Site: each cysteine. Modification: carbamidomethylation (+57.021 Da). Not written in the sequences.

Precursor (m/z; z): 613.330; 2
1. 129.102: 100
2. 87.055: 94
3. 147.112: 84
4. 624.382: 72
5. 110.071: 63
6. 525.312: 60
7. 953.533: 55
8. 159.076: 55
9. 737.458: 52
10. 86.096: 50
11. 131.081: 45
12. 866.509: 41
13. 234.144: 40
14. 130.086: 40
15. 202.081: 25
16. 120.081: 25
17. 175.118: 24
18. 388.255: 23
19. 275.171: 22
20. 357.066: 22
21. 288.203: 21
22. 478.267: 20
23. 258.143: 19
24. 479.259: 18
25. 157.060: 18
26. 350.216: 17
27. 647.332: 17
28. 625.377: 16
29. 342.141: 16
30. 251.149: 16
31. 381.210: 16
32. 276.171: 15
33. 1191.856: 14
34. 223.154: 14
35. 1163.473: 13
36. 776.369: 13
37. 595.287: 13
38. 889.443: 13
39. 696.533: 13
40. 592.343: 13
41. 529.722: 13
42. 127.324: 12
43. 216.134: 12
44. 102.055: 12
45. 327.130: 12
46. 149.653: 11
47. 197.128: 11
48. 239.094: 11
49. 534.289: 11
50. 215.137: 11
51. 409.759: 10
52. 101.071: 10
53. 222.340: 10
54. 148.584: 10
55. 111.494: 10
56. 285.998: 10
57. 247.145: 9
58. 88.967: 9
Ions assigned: {"y1+ +K": 147.112, "y2+ +Q": 275.171, "y3+ +L": 388.255, "y4+ +H": 525.312, "y5+ +V": 624.382, "y6+ +I": 737.458, "y7+ +E": 866.509, "y8+ +S": 953.533, "y9++ +N": 534.289, "b2+ +AS": 159.076, "y1-H2O+": 129.102, "y1-NH3+": 130.086, "y2-NH3+": 258.143, "b4-H2O+": 342.141, "a2+": 131.081, "int SN": 202.081, "int HL-CO": 223.154, "int HL": 251.149, "int IVH": 350.216, "int EIVH": 479.259, "imm(L/I)": 86.096, "imm(N)": 87.055, "imm(Q)": 101.071, "imm(E)": 102.055, "imm(H)": 110.071}
Assignment: ASNSEIVHLQK, probability 99%
Modified residues: none | Elemental formula: C52H88N16O18 | Monoisotopic mass: 1224.6463 Da | Explained intensity: 68% | Bonds covered: 9 of 10 | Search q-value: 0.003 | Precursor neutral mass: 1224.645 Da | Cleavage: one end was not made by the enzyme

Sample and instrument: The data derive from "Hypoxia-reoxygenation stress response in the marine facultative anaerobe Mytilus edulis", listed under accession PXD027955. Origin (species): Mytilus edulis. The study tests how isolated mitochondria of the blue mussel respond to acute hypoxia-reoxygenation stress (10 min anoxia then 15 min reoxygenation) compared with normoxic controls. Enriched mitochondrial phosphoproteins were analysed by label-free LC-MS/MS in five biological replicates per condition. Experimental condition: material: digestive gland mitochondria; extract: phosphoprotein enrichment; treatment: normoxic control. For digestion, trypsin was used. Instrument: Q Exactive.